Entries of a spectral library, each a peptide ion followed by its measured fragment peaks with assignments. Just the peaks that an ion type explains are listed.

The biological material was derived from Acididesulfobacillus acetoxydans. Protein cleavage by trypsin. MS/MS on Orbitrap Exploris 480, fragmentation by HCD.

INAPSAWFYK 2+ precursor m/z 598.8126
120.082 7 F immonium
129.103 9 y1-H2O+
130.087 3 y1-NH3+
141.103 7 int AP-CO
147.113 9 y1+
158.093 8 int NA-CO
169.098 3 int AP
186.088 7 int NA
200.140 9 a2+
211.109 15 b2-NH3+
228.135 86 b2+
238.120 4 int APS-H2O
256.132 6 int APS
282.147 5 b3-NH3+
299.173 19 b3+
310.179 14 y2+
442.213 7 int PSAW
449.729 35 y7++
457.247 19 y3+
485.250 5 y8++
589.277 12 int PSAWF
643.325 14 y4+
714.363 11 y5+
752.345 7 int PSAWFY
801.397 27 y6+
898.450 100 y7+
969.488 47 y8+
1066.506 9 y9-NH3+
1083.531 25 y9+
Match probability: 0.99